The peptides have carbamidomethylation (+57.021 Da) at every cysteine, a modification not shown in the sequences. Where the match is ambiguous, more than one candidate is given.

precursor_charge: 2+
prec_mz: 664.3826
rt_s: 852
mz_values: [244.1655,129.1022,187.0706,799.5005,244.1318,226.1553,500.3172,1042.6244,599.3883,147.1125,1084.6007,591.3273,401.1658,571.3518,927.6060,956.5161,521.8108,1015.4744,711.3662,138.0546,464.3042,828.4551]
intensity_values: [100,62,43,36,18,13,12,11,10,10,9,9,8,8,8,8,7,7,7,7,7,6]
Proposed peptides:
- GEVDKSIVGAKPK (99%)
Molecular formula: C58H102N16O19
Theoretical neutral mass: 1326.7507 Da
Intensity explained: 92%
Cleavages seen: 9 of 12
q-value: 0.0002
Protein match: Thioredoxin (trxA, Q0RAP5)
Protein positions: 84-96
Observed mass: 1326.751 Da
Order taken from the database: G1-E2, S6-I7, G9-A10
Marked peaks:
147.1125: y1
244.1655: y2
500.3172: y5
599.3883: y6
799.5005: y8
927.6060: y9
464.3042: y9++
1042.6244: y10
521.8108: y10++
571.3518: y11++
187.0706: b2
401.1658: b4
828.4551: b8
956.5161: b10
1084.6007: b11
591.3273: b12++
129.1022: y1-H2O
226.1553: y2-H2O
711.3662: b7-H2O

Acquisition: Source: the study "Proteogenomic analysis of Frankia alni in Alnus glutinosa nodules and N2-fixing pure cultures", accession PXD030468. Source organism: Frankia alni. Sample details: strain: ACN14a. Proteolysis was carried out with trypsin. Measurements were performed with Q Exactive HF as the instrument.